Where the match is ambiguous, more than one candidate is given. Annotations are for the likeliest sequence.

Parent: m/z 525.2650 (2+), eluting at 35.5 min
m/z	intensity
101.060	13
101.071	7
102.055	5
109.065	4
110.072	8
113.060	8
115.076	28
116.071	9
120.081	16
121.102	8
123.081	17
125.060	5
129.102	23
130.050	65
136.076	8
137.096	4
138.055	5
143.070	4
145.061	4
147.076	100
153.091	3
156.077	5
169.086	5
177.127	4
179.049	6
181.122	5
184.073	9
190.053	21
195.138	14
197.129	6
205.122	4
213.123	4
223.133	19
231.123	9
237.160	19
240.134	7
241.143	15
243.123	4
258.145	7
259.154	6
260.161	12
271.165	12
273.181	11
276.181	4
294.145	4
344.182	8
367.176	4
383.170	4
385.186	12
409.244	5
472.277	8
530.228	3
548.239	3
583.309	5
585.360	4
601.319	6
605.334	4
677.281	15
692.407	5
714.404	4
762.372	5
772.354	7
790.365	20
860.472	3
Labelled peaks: 101.07 imm Q, 102.06 imm E, 130.05 y1-NH3, 147.08 y1, 190.05 b1, 260.16 y2, 344.18 int(TEL), 472.28 int(KTEL), 530.23 b4-H2O, 548.24 b4, 677.28 b5, 714.40 y6-NH3, 762.37 a6, 772.35 b6-H2O, 790.37 b6, 860.47 y7
What it could be:
1. (ac)-M(ox)EKTELIQ (confidence 0.99)
Modified residues: acetylation on the N-terminus and oxidation on M1
Calculated mass: 1048.5111 Da
Precursor mass error: +4.2 ppm
Bonds covered: 5 of 7
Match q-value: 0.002
Protein match: 14-3-3 protein theta (Ywhaq, P68254)
Residues: 1-8
Observed mass: 1048.515 Da

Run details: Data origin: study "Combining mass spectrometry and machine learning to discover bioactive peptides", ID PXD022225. The sample was prepared from Mus musculus. Peptidome map of seven metabolically active mouse tissues (liver, muscle, ileum, brain, pancreas, epididymal and subcutaneous fat) from four diabetes-research mouse groups: leptin receptor-deficient db/db versus db/+ on C57BL/KS, and C57BL/6J on low-fat versus high-fat diet, with 12 animals per group. The data were used to train a machine learning model that ranks candidate bioactive peptides, some of which were then tested for function. Conditions of this sample: material: brain; strain: C57BL/KS; genotype: Lepr db/+; health: lean control; time: age 15 weeks. Digestion enzyme: none used. The data were collected using HCD fragmentation.